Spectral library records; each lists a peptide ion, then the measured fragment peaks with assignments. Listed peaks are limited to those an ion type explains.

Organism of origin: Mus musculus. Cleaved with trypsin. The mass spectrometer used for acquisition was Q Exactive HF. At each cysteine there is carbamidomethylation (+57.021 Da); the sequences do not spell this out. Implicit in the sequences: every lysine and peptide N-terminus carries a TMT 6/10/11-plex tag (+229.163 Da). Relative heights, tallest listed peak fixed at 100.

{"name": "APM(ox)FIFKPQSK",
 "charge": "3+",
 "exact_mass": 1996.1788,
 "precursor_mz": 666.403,
 "peak_list": [[120.081, 10, "F immonium"], [230.171, 100, "intact tag"], [245.095, 4, "internal PM(ox)"], [273.213, 26, "a1"], [301.208, 29, "b1"], [376.276, 14, "y1"], [463.308, 11, "y2"], [523.343, 4, "y5++"], [596.878, 5, "y6++"], [628.367, 5, "b4-CH4SO"], [645.067, 7, "p-CH4SO+++"], [688.421, 56, "y4"], [726.952, 3, "y8++"], [727.454, 4, "y8++ 13C"], [741.450, 3, "b5-CH4SO"], [1045.683, 3, "y5"], [1192.746, 4, "y6"]]}
Probability correct: 99%

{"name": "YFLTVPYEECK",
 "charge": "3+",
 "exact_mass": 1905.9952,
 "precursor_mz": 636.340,
 "peak_list": [[102.056, 9, "E immonium"], [120.081, 38, "F immonium"], [136.076, 28, "Y immonium"], [230.171, 100, "intact tag"], [233.129, 55, "internal PY-CO"], [261.124, 22, "internal PY"], [365.240, 10, "a1"], [376.276, 86, "y1"], [393.233, 34, "b1"], [512.308, 9, "a2"], [536.308, 33, "y2"], [540.303, 52, "b2"], [625.393, 8, "a3"], [653.387, 45, "b3"], [665.351, 28, "y3"], [726.442, 9, "a4"], [736.425, 52, "b4-H2O"], [754.436, 45, "b4"], [794.391, 22, "y4"], [835.492, 8, "b5-H2O"], [957.459, 12, "y5"], [1054.508, 9, "y6"]]}
Probability correct: 99%

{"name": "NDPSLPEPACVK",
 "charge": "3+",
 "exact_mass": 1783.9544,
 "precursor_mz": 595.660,
 "peak_list": [[102.056, 6, "E immonium"], [133.043, 10, "C(cam) immonium"], [141.103, 25, "internal PA-CO"], [169.098, 16, "internal PA"], [199.108, 20, "internal PE-CO"], [227.103, 24, "internal PE"], [230.171, 53, "intact tag"], [329.128, 12, "internal PAC"], [344.214, 16, "b1"], [376.276, 61, "y1"], [402.236, 5, "y5++"], [459.241, 100, "b2"], [475.345, 33, "y2"], [556.295, 7, "b3"], [615.331, 18, "a4"], [625.316, 29, "b4-H2O"], [635.376, 39, "y3"], [643.326, 43, "b4"], [706.413, 27, "y4"], [728.416, 33, "a5"], [738.400, 6, "b5-H2O"], [756.412, 26, "b5"], [803.466, 26, "y5"], [914.498, 5, "y6-H2O"], [982.507, 5, "b7"]]}
Probability correct: 99%

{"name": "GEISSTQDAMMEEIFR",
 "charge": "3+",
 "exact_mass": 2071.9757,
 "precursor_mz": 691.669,
 "peak_list": [[101.072, 22, "Q immonium"], [102.056, 12, "E immonium"], [104.054, 30, "M immonium"], [120.081, 25, "F immonium"], [158.092, 15, "y1-NH3"], [175.119, 55, "y1"], [230.171, 44, "intact tag"], [244.093, 21, "internal QD"], [259.093, 15, "internal EE"], [261.091, 26, "internal ME"], [305.161, 27, "y2-NH3"], [322.188, 25, "y2"], [345.141, 13, "internal TQD"], [388.240, 20, "a2"], [390.133, 23, "internal MEE"], [416.235, 100, "b2"], [435.272, 24, "y3"], [501.325, 27, "a3"], [529.319, 86, "b3"], [564.315, 31, "y4"], [598.341, 31, "b4-H2O"], [616.351, 72, "b4"], [685.373, 37, "b5-H2O"], [693.358, 32, "y5"], [703.384, 46, "b5"], [786.422, 18, "b6-H2O"], [804.434, 18, "b6"], [824.399, 53, "y6"], [955.438, 30, "y7"], [1026.476, 25, "y8"], [1047.517, 20, "b8"], [1141.508, 13, "y9"]]}
Probability correct: 99%